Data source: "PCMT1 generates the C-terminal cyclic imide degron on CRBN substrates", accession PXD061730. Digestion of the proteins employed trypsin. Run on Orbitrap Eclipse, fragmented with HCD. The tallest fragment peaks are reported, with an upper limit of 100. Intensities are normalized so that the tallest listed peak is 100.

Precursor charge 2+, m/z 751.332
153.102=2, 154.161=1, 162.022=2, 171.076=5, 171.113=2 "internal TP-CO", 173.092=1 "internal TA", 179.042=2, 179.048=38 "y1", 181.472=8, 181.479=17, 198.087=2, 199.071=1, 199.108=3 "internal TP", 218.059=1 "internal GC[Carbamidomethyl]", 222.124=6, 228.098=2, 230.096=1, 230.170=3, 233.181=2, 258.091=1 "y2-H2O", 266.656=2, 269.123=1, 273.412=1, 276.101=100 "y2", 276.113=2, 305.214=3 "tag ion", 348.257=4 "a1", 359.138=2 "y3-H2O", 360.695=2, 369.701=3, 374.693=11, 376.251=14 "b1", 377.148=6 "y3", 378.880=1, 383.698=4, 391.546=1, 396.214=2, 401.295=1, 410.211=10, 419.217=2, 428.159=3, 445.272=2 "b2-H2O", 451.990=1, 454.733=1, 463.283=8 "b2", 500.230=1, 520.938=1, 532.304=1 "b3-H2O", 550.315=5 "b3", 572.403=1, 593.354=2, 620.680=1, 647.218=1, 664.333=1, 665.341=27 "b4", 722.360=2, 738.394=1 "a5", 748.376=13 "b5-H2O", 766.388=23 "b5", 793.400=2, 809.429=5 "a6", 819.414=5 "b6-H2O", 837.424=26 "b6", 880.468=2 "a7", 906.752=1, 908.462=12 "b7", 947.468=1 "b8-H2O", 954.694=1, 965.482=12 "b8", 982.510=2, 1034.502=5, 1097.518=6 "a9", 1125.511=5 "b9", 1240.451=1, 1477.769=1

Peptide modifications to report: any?
Affirmative: a TMTpro tag on the N-terminus, carbamidomethylation on C9 and carbamidomethylation on C12.

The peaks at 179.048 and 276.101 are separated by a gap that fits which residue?
Peak-to-peak difference 97.053; matches proline (P), residue mass 97.053.

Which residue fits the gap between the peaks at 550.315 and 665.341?
Observed 115.026, residue mass 115.027, matched to aspartate (D).

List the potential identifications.
[TMTpro]-ASSDTAAGC[Carbamidomethyl]TPC[Carbamidomethyl] - 0.99

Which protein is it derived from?
Ras GTPase-activating protein 3 (Rasa3, Q60790, Mus musculus), residues 701 to 712.

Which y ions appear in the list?
y1, y2 and y3.

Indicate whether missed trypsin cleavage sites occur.
None present.